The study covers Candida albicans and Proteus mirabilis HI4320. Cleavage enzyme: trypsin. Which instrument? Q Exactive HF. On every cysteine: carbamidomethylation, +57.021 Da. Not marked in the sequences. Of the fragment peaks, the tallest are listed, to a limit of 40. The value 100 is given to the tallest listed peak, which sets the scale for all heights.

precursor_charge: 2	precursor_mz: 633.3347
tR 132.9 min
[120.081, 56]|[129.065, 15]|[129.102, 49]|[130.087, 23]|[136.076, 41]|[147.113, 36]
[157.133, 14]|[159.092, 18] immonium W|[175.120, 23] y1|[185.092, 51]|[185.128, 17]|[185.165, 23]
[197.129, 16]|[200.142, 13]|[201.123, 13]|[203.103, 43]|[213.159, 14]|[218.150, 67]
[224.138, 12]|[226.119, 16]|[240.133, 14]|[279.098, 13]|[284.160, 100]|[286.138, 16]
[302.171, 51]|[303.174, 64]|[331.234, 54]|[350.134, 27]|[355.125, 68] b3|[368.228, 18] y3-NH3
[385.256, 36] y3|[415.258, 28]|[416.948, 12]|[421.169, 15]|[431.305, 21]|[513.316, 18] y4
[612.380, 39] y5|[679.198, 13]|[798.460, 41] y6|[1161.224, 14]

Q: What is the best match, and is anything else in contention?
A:
* [Gln->pyro-Glu]-QDQIWVQPIR [99%]

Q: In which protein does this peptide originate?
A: Lipoprotein protein (PMI0778, B4EVD0, Proteus mirabilis), residues 46 to 55.

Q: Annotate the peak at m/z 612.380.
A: m/z: 612.380 | Ion: y5 | Description: the last 5 residues (VQPIR), charge 1+

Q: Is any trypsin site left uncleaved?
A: No site was missed.

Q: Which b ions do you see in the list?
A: b3.